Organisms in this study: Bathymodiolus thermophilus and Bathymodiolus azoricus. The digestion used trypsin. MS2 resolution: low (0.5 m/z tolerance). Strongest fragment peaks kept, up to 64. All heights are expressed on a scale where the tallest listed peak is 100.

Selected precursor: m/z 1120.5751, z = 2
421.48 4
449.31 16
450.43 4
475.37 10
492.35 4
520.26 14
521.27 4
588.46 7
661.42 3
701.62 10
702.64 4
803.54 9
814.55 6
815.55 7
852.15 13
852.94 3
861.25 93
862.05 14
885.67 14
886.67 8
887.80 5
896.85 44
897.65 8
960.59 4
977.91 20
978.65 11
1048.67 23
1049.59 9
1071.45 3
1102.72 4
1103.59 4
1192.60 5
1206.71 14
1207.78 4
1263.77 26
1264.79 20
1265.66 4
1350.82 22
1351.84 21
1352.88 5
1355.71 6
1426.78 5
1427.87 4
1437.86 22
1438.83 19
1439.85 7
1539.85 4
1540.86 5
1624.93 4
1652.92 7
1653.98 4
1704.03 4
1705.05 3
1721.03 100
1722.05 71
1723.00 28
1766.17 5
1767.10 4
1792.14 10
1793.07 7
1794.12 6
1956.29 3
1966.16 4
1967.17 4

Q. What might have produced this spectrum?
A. VWYAPWSSGSAYALLIEAGAK
Probability correct: 0.99

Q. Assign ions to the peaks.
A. 475.37 -> y5 | 588.46 -> y6 +I | 701.62 -> y7 +L | 814.55 -> y8 +L | 885.67 -> y9 +A | 1048.67 -> y10 +Y | 1206.71 -> y12 +SA | 1263.77 -> y13 +G | 1350.82 -> y14 +S | 1437.86 -> y15 +S | 1721.03 -> y17 +PW | 861.25 -> y17++ | 1792.14 -> y18 +A | 896.85 -> y18++ | 977.91 -> y19++ +Y | 449.31 -> b3 +VWY | 520.26 -> b4 +A | 803.54 -> b6 +PW | 1192.60 -> b11 | 1355.71 -> b12 +Y | 1426.78 -> b13 +A | 1539.85 -> b14 +L | 1652.92 -> b15 +L | 1766.17 -> b16 +I | 1966.16 -> b18 +EA | 1102.72 -> y11-NH3 | 1704.03 -> y17-NH3 | 852.15 -> y17-H2O++ | 492.35 -> a4 | 1624.93 -> a15 | 450.43 -> b3 iso1 | 521.27 -> b4 iso1 | 702.64 -> y7 iso1 | 886.67 -> y9 iso1 | 1049.59 -> y10 iso1 | 1207.78 -> y12 iso1 | 1264.79 -> y13 iso1 | 1351.84 -> y14 iso1 | 1427.87 -> b13 iso1 | 1438.83 -> y15 iso1 | 1540.86 -> b14 iso1 | 1653.98 -> b15 iso1 | 1705.05 -> y17-NH3 iso1 | 1722.05 -> y17 iso1 | 1767.10 -> b16 iso1 | 1793.07 -> y18 iso1 | 1967.17 -> b18 iso1